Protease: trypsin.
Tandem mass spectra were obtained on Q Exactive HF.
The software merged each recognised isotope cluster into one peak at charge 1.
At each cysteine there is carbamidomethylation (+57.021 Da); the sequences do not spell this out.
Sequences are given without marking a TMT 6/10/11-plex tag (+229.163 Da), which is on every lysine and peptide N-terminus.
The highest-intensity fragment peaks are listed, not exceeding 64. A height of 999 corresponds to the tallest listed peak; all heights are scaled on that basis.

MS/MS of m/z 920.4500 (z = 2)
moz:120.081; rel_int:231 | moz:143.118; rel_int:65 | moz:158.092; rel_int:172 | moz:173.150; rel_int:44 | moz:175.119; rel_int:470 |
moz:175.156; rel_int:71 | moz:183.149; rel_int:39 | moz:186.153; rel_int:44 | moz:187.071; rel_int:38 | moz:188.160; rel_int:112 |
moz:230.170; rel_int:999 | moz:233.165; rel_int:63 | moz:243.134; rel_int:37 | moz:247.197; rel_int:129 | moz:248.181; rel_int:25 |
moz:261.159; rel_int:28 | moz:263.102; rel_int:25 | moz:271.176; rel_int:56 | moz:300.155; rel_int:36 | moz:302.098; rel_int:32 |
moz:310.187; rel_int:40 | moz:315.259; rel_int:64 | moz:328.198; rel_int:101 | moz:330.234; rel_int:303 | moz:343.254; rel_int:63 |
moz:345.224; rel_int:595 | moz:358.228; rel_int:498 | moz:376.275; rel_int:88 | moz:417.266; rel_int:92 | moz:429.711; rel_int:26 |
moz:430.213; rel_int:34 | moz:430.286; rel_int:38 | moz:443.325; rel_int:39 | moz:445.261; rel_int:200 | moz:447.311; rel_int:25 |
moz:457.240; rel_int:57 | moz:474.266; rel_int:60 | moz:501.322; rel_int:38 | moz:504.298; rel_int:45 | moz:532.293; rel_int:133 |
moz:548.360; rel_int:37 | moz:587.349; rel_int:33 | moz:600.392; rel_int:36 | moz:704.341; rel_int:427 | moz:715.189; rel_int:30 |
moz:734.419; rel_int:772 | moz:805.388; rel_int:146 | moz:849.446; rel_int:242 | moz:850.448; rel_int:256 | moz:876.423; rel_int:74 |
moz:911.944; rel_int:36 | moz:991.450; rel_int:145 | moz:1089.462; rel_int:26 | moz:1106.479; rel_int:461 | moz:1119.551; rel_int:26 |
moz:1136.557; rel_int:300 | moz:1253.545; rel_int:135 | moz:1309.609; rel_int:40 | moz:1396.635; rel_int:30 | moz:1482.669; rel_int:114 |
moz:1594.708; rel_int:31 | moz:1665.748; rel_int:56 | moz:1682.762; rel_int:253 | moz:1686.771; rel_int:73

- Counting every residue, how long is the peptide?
  Length: 15 residues.

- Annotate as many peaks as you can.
  175.12 y1 +R
345.22 y3 +GL
474.27 y4 +E
587.35 y5 +I
734.42 y6 +F
849.45 y7 +D
1136.56 y10 +TAD
1482.67 y14
358.23 b1 +Q
445.26 b2 +S
532.29 b3 +S
704.34 b5 +GD
805.39 b6 +T
876.42 b7 +A
991.45 b8 +D
1106.48 b9 +D
1253.55 b10 +F
158.09 y1-NH3
271.18 y2-NH3
328.20 y3-NH3
457.24 y4-NH3
1089.46 b9-NH3
330.23 a1
417.27 a2
504.30 a3
911.94 p-NH3^2+
187.07 internal-AD
233.17 internal-FI-CO
243.13 internal-IE
261.16 internal-FI
263.10 internal-DF
300.16 internal-IEG
302.10 internal-ADD
120.08 immonium F
230.17 intact tag
850.45 y7 isotope

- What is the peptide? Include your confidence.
  #1 QSSGDTADDFIEGLR | 0.99